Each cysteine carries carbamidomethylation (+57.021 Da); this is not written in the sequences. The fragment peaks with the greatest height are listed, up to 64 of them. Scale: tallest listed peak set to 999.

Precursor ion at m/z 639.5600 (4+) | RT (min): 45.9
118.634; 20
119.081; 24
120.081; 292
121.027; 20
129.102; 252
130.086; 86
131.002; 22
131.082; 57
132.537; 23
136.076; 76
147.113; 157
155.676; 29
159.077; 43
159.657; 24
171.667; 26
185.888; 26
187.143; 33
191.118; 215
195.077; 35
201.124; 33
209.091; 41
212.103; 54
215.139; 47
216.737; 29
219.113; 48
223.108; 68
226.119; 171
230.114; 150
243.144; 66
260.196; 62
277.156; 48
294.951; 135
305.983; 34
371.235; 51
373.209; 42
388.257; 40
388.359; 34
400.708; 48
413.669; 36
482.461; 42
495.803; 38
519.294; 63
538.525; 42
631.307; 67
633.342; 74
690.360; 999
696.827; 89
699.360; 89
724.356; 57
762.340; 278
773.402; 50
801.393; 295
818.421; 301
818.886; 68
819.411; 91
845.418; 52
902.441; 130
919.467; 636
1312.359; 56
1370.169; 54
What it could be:
* NKSATEEDTIRM(ox)MITQGNMQLK: 95%
* NKSATEEDTIRMM(ox)ITQGNMQLK: 5%
Modified residues: oxidation on M12; Elemental formula: C103H179N31O38S3; Calculated monoisotopic mass: 2554.2189 Da; Precursor error: -3.1 ppm; Matched intensity: 68%; Bond coverage: 12 of 21; From protein: LYR motif-containing protein 2 (LYRM2, Q9NU23); Organism: Homo sapiens
Fragment annotation (best match): 147.11: y1 +K, 260.20: y2 +L, 388.26: y3 +Q, 519.29: y4 +M, 633.34: y5 +N, 690.36: y6 +G, 818.42: y7 +Q, 919.47: y8 +T, 243.14: b2 +NK, 631.31: b6, 696.83: b12^2+, 762.34: b13^2+ +M, 818.89: b14^2+ +I, 129.10: y1-H2O, 130.09: y1-NH3, 371.24: y3-NH3, 801.39: y7-NH3, 902.44: y8-NH3, 226.12: b2-NH3, 131.08: int. SA-CO, 159.08: int. SA, 187.14: int. TI-CO, 212.10: int. TQ-H2O, 215.14: int. TI, 230.11: int. TQ

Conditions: The material is from Homo sapiens. Enzyme used for proteolysis: trypsin. MS2 fragmentation method: HCD.